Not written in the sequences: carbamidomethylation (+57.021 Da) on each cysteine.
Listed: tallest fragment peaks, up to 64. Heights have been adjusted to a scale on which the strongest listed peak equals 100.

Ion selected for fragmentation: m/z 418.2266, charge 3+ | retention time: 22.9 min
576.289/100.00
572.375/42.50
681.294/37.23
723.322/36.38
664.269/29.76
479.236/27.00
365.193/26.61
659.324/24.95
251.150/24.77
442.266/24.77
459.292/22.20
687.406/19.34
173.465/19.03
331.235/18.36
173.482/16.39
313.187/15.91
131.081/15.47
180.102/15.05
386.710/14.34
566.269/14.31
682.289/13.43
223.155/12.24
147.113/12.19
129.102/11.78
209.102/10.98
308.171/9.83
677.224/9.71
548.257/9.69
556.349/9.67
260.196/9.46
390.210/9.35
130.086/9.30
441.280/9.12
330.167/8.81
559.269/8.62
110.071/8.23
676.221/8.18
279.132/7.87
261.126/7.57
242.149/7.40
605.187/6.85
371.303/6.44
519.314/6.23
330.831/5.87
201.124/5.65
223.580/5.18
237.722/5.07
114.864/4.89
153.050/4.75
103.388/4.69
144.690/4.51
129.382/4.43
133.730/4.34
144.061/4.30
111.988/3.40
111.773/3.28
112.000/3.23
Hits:
1. HIGGNSDLQAIK (99%)
Mods: none; Elemental formula: C53H89N17O18; Calculated monoisotopic mass: 1251.6571 Da; Error: +0.7 ppm; Share of listed intensity explained: 49%; Bond coverage: 10 of 11; From protein: Glutaredoxin Grx1 (grx1, B6K099); Taxon: Schizosaccharomyces japonicus; Measured neutral mass: 1251.658 Da; Order taken from the database: H1-I2
Marked peaks: 147.11 (y1); 260.20 (y2); 331.24 (y3); 459.29 (y4); 572.38 (y5); 687.41 (y6); 251.15 (b2); 308.17 (b3); 365.19 (b4); 479.24 (b5); 566.27 (b6); 681.29 (b7); 129.10 (y1-H2O); 130.09 (y1-NH3); 441.28 (y4-H2O); 442.27 (y4-NH3); 548.26 (b6-H2O); 664.27 (b7-NH3); 223.16 (a2); 242.15 (internal LQ); 313.19 (internal LQA); 110.07 (Imm-H)

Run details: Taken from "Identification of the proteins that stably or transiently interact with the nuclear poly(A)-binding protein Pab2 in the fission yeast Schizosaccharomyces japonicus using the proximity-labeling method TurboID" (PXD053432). Origin (species): Schizosaccharomyces japonicus. The sample: material: vegetative cells; genotype: parental strain (untagged); treatment: no bait (parental control); extract: streptavidin enrichment of biotinylated proteins. Protein digestion was performed with trypsin. Run on Orbitrap Fusion, fragmented with HCD.